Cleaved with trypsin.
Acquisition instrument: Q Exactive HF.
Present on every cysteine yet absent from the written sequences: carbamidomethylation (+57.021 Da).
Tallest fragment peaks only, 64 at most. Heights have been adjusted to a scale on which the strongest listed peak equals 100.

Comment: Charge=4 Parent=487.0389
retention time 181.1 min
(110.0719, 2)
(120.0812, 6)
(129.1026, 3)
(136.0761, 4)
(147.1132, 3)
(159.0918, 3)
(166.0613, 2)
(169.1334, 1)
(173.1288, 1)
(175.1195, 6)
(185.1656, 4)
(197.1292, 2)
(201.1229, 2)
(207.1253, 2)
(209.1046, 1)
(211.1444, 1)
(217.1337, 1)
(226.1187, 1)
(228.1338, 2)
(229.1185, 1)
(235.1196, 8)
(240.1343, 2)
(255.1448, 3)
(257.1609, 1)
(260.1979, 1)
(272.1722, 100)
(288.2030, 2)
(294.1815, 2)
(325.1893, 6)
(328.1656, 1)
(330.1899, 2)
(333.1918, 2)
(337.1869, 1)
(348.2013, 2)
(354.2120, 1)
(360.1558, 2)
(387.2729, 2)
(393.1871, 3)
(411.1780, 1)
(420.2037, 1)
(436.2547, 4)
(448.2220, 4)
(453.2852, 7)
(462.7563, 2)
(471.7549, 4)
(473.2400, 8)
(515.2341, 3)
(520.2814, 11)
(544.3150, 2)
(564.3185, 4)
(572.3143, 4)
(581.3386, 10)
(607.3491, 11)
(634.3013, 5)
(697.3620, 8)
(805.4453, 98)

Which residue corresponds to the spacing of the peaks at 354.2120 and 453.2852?
The gap amounts to 99.0732; the matching residue is valine (V) at residue mass 99.0684.

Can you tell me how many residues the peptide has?
Residues: 17.

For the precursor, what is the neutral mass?
1944.126 Da, from (m/z − 1.00728) × 4.

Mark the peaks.
- 147.1132: y1
- 805.4453: y7
- 471.7549: y8++
- 520.2814: y9++
- 257.1609: b2
- 354.2120: b3
- 453.2852: b4
- 581.3386: b5
- 129.1026: y1-H2O
- 462.7563: y8-H2O++
- 240.1343: b2-NH3
- 337.1869: b3-NH3
- 436.2547: b4-NH3
- 564.3185: b5-NH3
- 169.1334: int(PV-CO)
- 197.1292: int(PV)
- 207.1253: int(PH-CO)
- 211.1444: int(LP)
- 226.1187: int(QP)
- 228.1338: int(VQ)
- 235.1196: int(PH)
- 325.1893: int(QPV)
- 348.2013: int(LPH)
- 473.2400: int(PLFD)
- 110.0719: imm H
- 120.0812: imm F

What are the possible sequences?
KQPVQIVLPHPLFDVSK (0.99)

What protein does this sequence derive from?
Ribosomal L1p/L10e family protein (BN1205_099850, B6K9E1, Toxoplasma gondii), residues 160 to 176.